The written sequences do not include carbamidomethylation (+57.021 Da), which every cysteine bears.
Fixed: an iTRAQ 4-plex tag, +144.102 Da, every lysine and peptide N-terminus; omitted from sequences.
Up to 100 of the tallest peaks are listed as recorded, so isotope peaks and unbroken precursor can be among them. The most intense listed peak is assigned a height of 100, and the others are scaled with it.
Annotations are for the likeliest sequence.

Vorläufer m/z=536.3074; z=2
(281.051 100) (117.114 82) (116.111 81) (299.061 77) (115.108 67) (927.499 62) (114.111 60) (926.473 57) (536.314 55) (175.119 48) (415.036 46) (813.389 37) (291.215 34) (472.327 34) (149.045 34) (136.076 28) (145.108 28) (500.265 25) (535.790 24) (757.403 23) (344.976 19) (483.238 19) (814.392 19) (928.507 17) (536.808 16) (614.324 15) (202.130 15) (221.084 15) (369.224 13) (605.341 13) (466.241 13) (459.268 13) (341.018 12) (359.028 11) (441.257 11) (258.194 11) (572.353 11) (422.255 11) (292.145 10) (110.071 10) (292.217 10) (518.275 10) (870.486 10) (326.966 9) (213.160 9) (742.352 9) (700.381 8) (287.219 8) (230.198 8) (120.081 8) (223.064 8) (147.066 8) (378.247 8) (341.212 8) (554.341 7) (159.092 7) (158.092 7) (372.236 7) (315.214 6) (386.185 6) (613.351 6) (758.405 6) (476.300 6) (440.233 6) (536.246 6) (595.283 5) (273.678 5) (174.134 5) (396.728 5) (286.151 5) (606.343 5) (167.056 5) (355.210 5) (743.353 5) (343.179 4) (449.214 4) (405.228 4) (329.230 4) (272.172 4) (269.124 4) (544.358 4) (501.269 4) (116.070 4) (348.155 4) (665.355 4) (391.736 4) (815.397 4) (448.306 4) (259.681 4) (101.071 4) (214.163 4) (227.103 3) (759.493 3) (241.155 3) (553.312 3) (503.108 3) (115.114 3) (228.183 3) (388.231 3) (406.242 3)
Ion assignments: reporter ion (114.11); reporter ion (115.11); reporter ion (115.11); reporter ion (116.11); reporter ion (117.11); whole tag (145.11); y1-NH3 (158.09); a1 (174.13); y1 (175.12); b1 (202.13); a2 (287.22); b2 (315.21); b3 (372.24); y3-NH3 (386.19); b4-H2O (441.26); b4 (459.27); y4-NH3 (483.24); y4 (500.27); y4 iso1 (501.27); a5 (544.36); b5-H2O (554.34); b5 (572.35); y5 (613.35); y6 (700.38); y7 (757.40); y7 iso1 (758.41); y8 (870.49)
Interpretation: GIGSLPPMR, probability 99%
Modifications: only the fixed ones | Elemental formula: C44[13C]3H82N13[15N]O12S | Calculated mass: 1070.6028 Da | Precursor mass error: -2.4 ppm | Bonds covered: 6 of 8 | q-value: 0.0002 | Source protein: Coiled-coil domain-containing protein 116 (Ccdc116, Q80X53) | Protein positions: 180-188 | Measured neutral mass: 1070.600 Da | Stretches of unproven order: P6-M8

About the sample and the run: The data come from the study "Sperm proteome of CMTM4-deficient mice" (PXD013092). Sample organism: Mus musculus. Conditions of this sample: material: sperm; itraq mix: Cmtm4 knockout and wild type. Proteins were cut into peptides with trypsin. For these measurements the instrument was Q Exactive.